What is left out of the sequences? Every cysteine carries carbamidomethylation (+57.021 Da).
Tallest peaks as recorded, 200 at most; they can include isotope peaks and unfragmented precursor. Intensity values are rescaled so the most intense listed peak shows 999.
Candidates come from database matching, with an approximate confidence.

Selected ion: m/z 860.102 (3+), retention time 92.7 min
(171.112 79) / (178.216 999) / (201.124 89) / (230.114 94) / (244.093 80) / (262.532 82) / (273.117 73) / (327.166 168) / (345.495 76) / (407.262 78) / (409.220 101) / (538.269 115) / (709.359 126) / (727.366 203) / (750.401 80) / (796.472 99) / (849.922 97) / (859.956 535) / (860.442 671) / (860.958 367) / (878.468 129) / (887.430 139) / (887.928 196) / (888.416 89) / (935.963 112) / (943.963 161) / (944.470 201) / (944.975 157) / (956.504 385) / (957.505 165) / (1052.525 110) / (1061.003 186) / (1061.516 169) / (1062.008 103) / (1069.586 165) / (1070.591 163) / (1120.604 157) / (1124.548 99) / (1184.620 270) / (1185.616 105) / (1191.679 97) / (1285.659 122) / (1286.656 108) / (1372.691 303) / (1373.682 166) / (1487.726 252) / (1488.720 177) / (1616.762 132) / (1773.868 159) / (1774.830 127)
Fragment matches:
407.262,y3 +FLK
796.472,y5 +K(gg)F
956.504,y6 +C
1069.586,y7 +I
1184.620,y8 +D
1285.659,y9 +T
1372.691,y10 +S
1487.726,y11 +D
1773.868,y14 +GTQ
887.430,y14(2+)
943.963,y15(2+) +L
1061.003,y17(2+) +YA
171.112,b2 +IG
849.922,y13-H2O(2+)
1052.525,y17-NH3(2+)
327.166,b4-H2O
201.124,int. SL
230.114,int. TQ
244.093,int. QD
887.928,y14(2+) M+1
944.470,y15(2+) M+1
944.975,y15(2+) M+2
957.505,y6 M+1
1070.591,y7 M+1
1185.616,y8 M+1
1286.656,y9 M+1
1488.720,y11 M+1
Assignment: IGSSLYALGTQDSTDICK(gg)FFLK
Confidence: confident
Elemental formula: C115H180N28O37S
Calculated mass: 2577.2785 Da
Matched intensity: 47%
Cleavages seen: 12 of 21
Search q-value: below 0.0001
Order not shown by the fragments: I1-G2, S3-L5, Y6-A7, G9-Q11, K18-F19, F20-K22

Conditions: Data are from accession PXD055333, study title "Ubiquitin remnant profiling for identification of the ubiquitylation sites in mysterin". Material from Homo sapiens was analysed. Sample details: strain: HEK293T; material: cells; genotype: mysterin wild type overexpression; extract: K-ε-GG ubiquitin remnant peptide enrichment. Peptides were generated by digestion with trypsin. Spectra were recorded on Orbitrap Fusion Lumos using HCD fragmentation.